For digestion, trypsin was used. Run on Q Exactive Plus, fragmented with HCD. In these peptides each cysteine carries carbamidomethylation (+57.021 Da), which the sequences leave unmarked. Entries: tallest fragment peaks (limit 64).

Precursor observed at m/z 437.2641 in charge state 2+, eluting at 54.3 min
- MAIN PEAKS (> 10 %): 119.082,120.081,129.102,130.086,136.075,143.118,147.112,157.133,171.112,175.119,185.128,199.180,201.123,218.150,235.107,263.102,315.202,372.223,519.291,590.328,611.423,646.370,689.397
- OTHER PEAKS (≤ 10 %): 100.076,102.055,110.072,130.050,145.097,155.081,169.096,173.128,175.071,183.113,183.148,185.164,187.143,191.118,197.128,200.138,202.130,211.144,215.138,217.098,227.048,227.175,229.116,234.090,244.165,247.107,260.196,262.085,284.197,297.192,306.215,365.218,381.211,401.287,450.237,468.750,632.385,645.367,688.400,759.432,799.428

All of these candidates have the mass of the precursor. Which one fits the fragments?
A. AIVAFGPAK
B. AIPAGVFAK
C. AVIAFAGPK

A (AIVAFGPAK). Number of matched b and y ions: 9 for A, 5 for B and 7 for C.

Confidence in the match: 0.99
Fragment annotation:
  120.081 imm F
  129.102 y1-18
  130.086 y1-17
  143.118 internal VA-28
  147.112 y1
  155.081 internal GP
  157.133 a2
  169.096 internal PA
  171.112 internal VA
  185.128 b2
  200.138 y2-18
  201.123 y2-17
  218.150 y2
  284.197 b3
  297.192 y3-18
  315.202 y3
  372.223 y4
  519.291 y5
  590.328 y6
  689.397 y7